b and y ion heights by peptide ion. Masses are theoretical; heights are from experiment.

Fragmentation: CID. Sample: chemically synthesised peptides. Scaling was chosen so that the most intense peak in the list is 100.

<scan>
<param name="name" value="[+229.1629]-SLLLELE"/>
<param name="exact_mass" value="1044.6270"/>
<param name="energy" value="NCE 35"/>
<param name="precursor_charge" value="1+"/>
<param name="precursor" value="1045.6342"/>
<mz>317.202 430.286 543.370 656.454 785.497 898.581</mz>
<intensity>4 14 31 34 100 70</intensity>
<assignment>"b1" "b2" "b3" "b4" "b5" "b6"</assignment>
</scan>

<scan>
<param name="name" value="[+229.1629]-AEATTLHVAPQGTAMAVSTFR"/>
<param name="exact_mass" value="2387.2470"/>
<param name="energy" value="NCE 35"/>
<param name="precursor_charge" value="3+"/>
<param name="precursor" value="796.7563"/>
<mz>423.235 430.250 477.266 501.287 510.267 526.801 562.319 602.335 609.336 633.319 668.838 674.875 680.373 703.382 753.909 786.901 811.413 816.466 843.443 854.948 882.450 890.467 940.001 953.525 980.009 983.498 1034.041 1040.519 1044.531 1052.594 1107.575 1123.631 1168.578 1265.631 1336.668 1435.736</mz>
<intensity>1 2 100 1 6 80 75 2 4 34 10 6 5 18 3 3 11 47 1 4 7 7 7 9 2 6 1 15 1 11 2 17 4 78 24 7</intensity>
<assignment>"y3" "b2" "b7(2+)" "b3" "y4" "b8(2+)" "b9(2+)" "b4" "y5" "y12(2+)" "y13(2+)" "b11(2+)" "y6" "b5" "b13(2+)" "y15(2+)" "y7" "b6" "y16(2+)" "b15(2+)" "y8" "b16(2+)" "b17(2+)" "b7" "y19(2+)" "y9" "b19(2+)" "y10" "y20(2+)" "b8" "b20(2+)" "b9" "y11" "y12" "y13" "y14"</assignment>
</scan>

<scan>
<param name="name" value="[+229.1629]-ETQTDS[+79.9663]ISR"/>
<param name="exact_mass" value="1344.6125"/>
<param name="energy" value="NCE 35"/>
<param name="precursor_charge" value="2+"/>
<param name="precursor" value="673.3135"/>
<mz>262.151 329.134 359.213 375.235 379.658 443.687 460.260 494.211 542.233 588.319 657.260 689.367 758.308 804.394 886.367 971.392 987.414 1171.508</mz>
<intensity>17 1 11 35 3 7 9 7 56 25 18 6 8 100 1 6 26 7</intensity>
<assignment>"y2" "y5(2+)" "b1" "y3" "y6(2+)" "y7(2+)" "b2" "y8(2+)" "y4" "b3" "y5" "b4" "y6" "b5" "y7" "b6" "y8" "b8"</assignment>
</scan>

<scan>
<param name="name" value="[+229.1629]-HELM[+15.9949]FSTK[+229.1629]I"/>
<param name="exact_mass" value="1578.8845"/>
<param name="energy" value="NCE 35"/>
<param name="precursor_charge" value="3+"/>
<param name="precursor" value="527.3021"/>
<mz>305.182 367.229 378.699 412.758 452.233 486.275 489.360 495.749 496.272 546.273 590.407 609.356 677.440 756.391 824.508 903.460</mz>
<intensity>16 5 100 16 42 8 32 29 32 11 39 21 32 13 29 5</intensity>
<assignment>"b3(2+)" "b1" "b4(2+)" "y5(2+)" "b5(2+)" "y6(2+)" "y2" "b6(2+)" "b2" "b7(2+)" "y3" "b3" "y4" "b4" "y5" "b5"</assignment>
</scan>

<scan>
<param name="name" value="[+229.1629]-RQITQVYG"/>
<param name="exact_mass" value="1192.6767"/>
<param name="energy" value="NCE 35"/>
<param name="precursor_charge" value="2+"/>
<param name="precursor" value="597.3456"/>
<mz>239.103 338.171 364.734 386.271 428.764 466.230 478.298 514.330 559.830 567.277 627.414 728.462 856.520 955.589</mz>
<intensity>10 2 3 3 78 1 100 4 97 6 6 5 18 25</intensity>
<assignment>"y2" "y3" "b4(2+)" "b1" "b5(2+)" "y4" "b6(2+)" "b2" "b7(2+)" "y5" "b3" "b4" "b5" "b6"</assignment>
</scan>

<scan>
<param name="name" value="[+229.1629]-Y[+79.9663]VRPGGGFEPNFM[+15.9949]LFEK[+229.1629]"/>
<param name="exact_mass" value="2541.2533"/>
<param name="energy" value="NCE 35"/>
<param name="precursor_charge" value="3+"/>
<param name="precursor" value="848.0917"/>
<mz>376.276 441.725 470.236 473.200 498.747 505.318 572.268 587.312 635.839 636.802 652.387 685.329 700.360 728.369 742.350 765.471 773.894 802.405 815.884 825.422 830.916 859.427 882.444 889.402 907.953 912.506 945.944 986.003 996.487 1019.478 1035.538 1059.575 1084.000 1143.555 1270.670 1272.598 1399.713</mz>
<intensity>12 3 4 2 4 8 11 1 10 89 16 3 1 6 14 14 1 11 100 3 6 1 1 7 2 4 6 2 2 6 4 4 8 6 20 8 1</intensity>
<assignment>"y1" "b5(2+)" "b6(2+)" "b1" "b7(2+)" "y2" "b2" "y7(2+)" "y8(2+)" "b9(2+)" "y3" "b10(2+)" "y9(2+)" "b3" "b11(2+)" "y4" "y10(2+)" "y11(2+)" "b12(2+)" "b4" "y12(2+)" "y13(2+)" "b5" "b13(2+)" "y14(2+)" "y5" "b14(2+)" "y15(2+)" "b7" "b15(2+)" "y16(2+)" "y6" "b16(2+)" "b8" "y8" "b9" "y9"</assignment>
</scan>

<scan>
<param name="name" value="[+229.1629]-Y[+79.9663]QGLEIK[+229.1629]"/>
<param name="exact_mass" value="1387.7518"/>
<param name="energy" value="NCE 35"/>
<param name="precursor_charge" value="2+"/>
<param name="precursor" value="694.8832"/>
<mz>376.276 458.787 473.200 489.360 601.258 618.402 658.280 731.486 771.364 788.508 900.407 916.567 1013.491</mz>
<intensity>73 1 30 87 24 41 20 17 34 35 100 24 61</intensity>
<assignment>"y1" "y6(2+)" "b1" "y2" "b2" "y3" "b3" "y4" "b4" "y5" "b5" "y6" "b6"</assignment>
</scan>

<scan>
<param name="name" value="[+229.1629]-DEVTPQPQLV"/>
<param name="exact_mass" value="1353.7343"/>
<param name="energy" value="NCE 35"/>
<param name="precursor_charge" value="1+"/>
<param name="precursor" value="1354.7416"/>
<mz>456.282 474.240 573.308 674.356 681.393 771.409 782.441 881.509 899.467 996.520 1010.552 1124.578 1237.663</mz>
<intensity>11 17 21 71 20 2 10 5 100 2 3 33 69</intensity>
<assignment>"y4" "b2" "b3" "b4" "y6" "b5" "y7" "y8" "b6" "b7" "y9" "b8" "b9"</assignment>
</scan>

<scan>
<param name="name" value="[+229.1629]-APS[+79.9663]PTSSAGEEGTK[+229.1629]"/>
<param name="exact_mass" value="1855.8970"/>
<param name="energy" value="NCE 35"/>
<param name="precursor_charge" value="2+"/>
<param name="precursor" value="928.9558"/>
<mz>301.207 376.276 398.260 460.748 477.323 504.264 534.345 547.780 565.258 598.304 646.830 662.311 663.387 730.329 763.359 778.856 849.452 850.391 920.489 1007.521 1008.460 1065.482 1094.553 1194.524 1195.600 1292.653 1323.567 1380.588 1459.651 1481.636 1556.704</mz>
<intensity>25 26 6 1 5 2 24 1 9 6 24 4 15 30 7 32 34 31 21 21 7 2 16 4 2 100 8 2 17 3 26</intensity>
<assignment>"b1" "y1" "b2" "y7(2+)" "y2" "y8(2+)" "y3" "y9(2+)" "b3" "y10(2+)" "y11(2+)" "b4" "y4" "y12(2+)" "b5" "y13(2+)" "y6" "b6" "y7" "y8" "b8" "b9" "y9" "b10" "y10" "y11" "b11" "b12" "y12" "b13" "y13"</assignment>
</scan>

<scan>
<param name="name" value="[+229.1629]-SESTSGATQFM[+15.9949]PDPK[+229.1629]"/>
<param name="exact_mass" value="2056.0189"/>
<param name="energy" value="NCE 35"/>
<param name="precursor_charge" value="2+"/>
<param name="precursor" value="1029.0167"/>
<mz>376.276 446.245 473.328 588.355 634.325 685.408 721.357 778.378 832.444 849.415 950.463 979.512 1078.521 1107.571 1208.618 1225.590 1336.677 1372.625 1423.709 1584.705 1611.789</mz>
<intensity>4 3 100 1 1 8 2 2 2 4 5 7 3 1 2 7 1 11 1 55 1</intensity>
<assignment>"y1" "b2" "y2" "y3" "b4" "y4" "b5" "b6" "y5" "b7" "b8" "y6" "b9" "y7" "y8" "b10" "y10" "b11" "y11" "b13" "y13"</assignment>
</scan>

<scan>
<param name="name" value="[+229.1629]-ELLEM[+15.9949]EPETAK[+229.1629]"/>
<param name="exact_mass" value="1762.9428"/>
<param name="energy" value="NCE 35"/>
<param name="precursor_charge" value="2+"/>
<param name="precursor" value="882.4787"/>
<mz>359.213 376.276 447.313 472.297 548.361 585.381 677.403 714.424 774.456 861.459 903.498 990.502 1050.534 1179.576 1216.597 1292.661 1317.645 1388.682 1405.745</mz>
<intensity>16 17 8 23 25 33 2 43 100 16 18 56 23 22 16 13 5 11 16</intensity>
<assignment>"b1" "y1" "y2" "b2" "y3" "b3" "y4" "b4" "y5" "b5" "y6" "b6" "y7" "y8" "b8" "y9" "b9" "b10" "y10"</assignment>
</scan>

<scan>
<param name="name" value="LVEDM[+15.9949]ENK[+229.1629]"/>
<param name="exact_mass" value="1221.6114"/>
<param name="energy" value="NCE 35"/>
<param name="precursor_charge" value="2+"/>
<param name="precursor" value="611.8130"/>
<mz>213.160 342.202 376.276 383.702 441.215 457.229 490.319 505.737 555.271 604.265 619.361 733.307 766.397 847.350 881.424 1010.466</mz>
<intensity>35 19 100 14 11 22 96 98 17 28 69 33 36 21 90 68</intensity>
<assignment>"b2" "b3" "y1" "y4(2+)" "y5(2+)" "b4" "y2" "y6(2+)" "y7(2+)" "b5" "y3" "b6" "y4" "b7" "y5" "y6"</assignment>
</scan>

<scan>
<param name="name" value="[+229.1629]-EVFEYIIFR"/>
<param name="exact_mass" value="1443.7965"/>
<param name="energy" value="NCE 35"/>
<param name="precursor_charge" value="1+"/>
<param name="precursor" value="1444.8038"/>
<mz>458.281 548.355 605.350 711.419 734.392 840.461 897.456 987.530 1010.540 1086.598 1123.624 1270.692</mz>
<intensity>10 1 13 35 48 2 84 3 100 60 86 41</intensity>
<assignment>"b2" "y4" "b3" "y5" "b4" "y6" "b5" "y7" "b6" "y8" "b7" "b8"</assignment>
</scan>